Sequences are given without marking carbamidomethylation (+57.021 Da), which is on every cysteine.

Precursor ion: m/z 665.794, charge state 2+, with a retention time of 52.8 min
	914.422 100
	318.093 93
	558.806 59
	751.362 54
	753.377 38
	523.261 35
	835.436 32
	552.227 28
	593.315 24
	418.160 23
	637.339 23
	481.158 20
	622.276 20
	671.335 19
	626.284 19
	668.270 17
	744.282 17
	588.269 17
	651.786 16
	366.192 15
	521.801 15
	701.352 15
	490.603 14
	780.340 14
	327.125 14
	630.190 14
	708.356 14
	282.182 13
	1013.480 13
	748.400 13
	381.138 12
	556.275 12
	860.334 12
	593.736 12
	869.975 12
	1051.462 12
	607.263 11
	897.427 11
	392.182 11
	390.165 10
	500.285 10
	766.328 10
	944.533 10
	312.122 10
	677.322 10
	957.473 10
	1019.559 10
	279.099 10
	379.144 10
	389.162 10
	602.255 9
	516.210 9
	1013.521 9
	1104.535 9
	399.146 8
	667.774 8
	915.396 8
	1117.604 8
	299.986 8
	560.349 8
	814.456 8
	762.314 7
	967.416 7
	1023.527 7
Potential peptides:
1. SDDVYDLASMSK, 90%
Elemental formula: C55H87N13O23S; Calculated mass: 1329.5758 Da; Explained intensity: 29%; Protein match: CubicO group peptidase, beta-lactamase class C family (SAMN05444388_102367, A0A1M5J3V2); Organism: Flavobacterium johnsoniae; Residues whose order the peaks leave open: D6-L7, A8-K12
Explained peaks: 914.422 [y8]; 318.093 [b3]; 751.362 [y7]; 523.261 [y5]; 622.276 [y11(2+)]; 1013.480 [y9]; 392.182 [internal-YDL]; 399.146 [b4-H2O]

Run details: Biological source: Flavobacterium johnsoniae. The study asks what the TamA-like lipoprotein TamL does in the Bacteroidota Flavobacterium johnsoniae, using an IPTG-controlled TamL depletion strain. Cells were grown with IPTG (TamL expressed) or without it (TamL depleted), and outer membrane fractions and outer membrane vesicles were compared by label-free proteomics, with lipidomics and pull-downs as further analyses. Sample details: medium: CYE medium. Peptides were produced with trypsin as the protease. Acquisition instrument: timsTOF Pro.